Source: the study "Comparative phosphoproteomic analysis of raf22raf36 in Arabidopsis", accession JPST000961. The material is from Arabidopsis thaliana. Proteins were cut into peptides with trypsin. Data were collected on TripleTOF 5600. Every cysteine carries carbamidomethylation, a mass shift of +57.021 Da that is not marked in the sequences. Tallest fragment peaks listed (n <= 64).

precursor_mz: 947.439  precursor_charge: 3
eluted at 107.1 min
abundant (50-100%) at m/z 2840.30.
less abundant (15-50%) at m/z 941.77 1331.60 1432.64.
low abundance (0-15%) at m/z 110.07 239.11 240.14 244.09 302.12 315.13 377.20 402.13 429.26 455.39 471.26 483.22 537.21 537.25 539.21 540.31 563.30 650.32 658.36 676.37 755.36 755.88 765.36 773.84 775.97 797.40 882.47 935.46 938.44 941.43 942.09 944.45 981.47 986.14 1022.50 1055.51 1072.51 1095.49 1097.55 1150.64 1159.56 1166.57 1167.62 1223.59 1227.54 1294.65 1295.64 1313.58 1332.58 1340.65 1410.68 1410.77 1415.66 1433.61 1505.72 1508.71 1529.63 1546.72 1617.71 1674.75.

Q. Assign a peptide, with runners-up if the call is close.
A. HTGPGILSM(ox)ANAGANTN(deam)GSQFFICTEK
Reliability: fairly high

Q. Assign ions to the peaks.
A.
immonium H 110.07
b2 239.11
y3 377.20
b6 563.30
y5 650.32
b7-18 658.36
b7 676.37
b16^2 755.36
y13^2 773.84
y6 797.40
prec-18^3 941.43
prec-17^3 941.77
y7 944.45
b10 981.47
y8-17 1055.51
y8 1072.51
y9 1159.56
b12 1166.57
b13 1223.59
y11-18 1313.58
y11 1331.60
y12 1432.64
y13-17 1529.63
y14 1617.71
y15 1674.75
prec 2840.30

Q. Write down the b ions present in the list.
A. b2, b6, b7, b10, b12, b13 and b16.

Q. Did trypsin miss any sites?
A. None.

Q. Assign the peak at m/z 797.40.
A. m/z 797.40 is identified as y6, representing the last 6 residues (FICTEK), charge 1+.

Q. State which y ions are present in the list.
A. y3, y5, y6, y7, y8, y9, y11, y12, y13, y14 and y15.